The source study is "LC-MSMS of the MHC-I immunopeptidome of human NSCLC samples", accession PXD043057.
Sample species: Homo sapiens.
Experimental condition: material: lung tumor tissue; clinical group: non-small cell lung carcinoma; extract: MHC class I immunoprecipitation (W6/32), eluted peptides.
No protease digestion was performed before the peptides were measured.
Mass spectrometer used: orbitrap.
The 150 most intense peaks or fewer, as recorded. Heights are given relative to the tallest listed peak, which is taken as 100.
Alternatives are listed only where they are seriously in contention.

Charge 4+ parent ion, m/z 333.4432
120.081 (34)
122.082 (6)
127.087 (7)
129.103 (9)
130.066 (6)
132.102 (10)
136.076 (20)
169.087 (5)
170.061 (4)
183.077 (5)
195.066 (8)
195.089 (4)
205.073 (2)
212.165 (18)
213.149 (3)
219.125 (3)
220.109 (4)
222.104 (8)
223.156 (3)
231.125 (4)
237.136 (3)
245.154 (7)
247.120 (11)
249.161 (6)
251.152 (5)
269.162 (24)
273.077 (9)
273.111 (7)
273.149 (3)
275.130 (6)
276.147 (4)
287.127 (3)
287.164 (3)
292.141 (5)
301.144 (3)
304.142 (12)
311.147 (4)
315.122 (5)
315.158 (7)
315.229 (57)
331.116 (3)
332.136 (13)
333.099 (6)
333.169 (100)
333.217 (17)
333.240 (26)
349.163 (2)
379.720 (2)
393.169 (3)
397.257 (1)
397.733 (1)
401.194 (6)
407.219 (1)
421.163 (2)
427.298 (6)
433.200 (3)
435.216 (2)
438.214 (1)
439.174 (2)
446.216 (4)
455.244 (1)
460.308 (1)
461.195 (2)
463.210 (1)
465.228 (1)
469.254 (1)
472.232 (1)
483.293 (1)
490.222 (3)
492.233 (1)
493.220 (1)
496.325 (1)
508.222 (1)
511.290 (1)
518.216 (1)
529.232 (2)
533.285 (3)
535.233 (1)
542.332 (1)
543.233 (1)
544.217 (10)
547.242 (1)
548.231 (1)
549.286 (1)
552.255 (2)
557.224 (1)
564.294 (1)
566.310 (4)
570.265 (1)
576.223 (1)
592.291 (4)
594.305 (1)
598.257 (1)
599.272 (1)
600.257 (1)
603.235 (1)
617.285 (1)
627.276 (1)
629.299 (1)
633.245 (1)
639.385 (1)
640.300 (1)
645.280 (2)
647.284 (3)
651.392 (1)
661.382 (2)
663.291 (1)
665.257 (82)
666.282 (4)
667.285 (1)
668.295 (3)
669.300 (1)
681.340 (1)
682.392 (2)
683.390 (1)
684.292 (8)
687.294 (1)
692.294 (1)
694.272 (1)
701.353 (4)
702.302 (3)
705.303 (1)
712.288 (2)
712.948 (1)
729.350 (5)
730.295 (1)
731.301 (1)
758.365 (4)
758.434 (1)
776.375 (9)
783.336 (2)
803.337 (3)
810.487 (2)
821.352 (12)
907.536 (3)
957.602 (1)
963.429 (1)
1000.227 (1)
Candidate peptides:
- FYLPKDAVKHL (high, 99%)
Mods: none
Formula: C65H99N15O15
Backbone bonds with an ion: 7 of 10
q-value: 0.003
Species: Homo sapiens
Neutral mass: 1329.744 Da
Order not fixed by the main ion series: F1-L3, D6-A7
Explained peaks: 120.081 (Imm-F) | 132.102 (y1+) | 136.076 (Imm-Y) | 251.152 (y2-H2O+) | 269.162 (y2+) | 397.257 (y3+) | 496.325 (y4+) | 682.392 (y6+) | 683.390 (y6+ 13C) | 810.487 (y7+) | 907.536 (y8+)